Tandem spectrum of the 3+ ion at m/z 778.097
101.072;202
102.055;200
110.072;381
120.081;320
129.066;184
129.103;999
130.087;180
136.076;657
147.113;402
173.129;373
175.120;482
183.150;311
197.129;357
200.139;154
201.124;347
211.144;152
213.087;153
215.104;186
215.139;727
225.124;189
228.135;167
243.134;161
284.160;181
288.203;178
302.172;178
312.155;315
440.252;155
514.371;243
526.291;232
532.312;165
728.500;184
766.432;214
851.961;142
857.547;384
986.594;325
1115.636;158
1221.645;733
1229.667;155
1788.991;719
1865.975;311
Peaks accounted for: 147.113 = y1 +K; 532.312 = y6; 1221.645 = y13; 1788.991 = y19; 243.134 = b2 +EL; 129.103 = y1-18; 130.087 = y1-17; 200.139 = y2-18; 201.124 = y2-17; 225.124 = b2-18; 312.155 = b3-18; 526.291 = b5-18; 102.055 = a1; 215.139 = a2; 302.172 = a3; 101.072 = internal-GA-28; 129.066 = internal-GA; 183.150 = internal-PI-28; 211.144 = internal-PI; 440.252 = internal-PITGA; 136.076 = imm(Y)
Top hit: ELSLTPITGAKPSATGYLGSVAAK 60%
Measured neutral mass: 2331.269 Da

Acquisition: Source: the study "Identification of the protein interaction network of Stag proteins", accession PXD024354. Biological source: Homo sapiens. Proteins were digested with trypsin. The peptides were measured on Q Exactive. These are deconvoluted peaks, so an ion of higher charge, the precursor included, can appear at its 1+ m/z.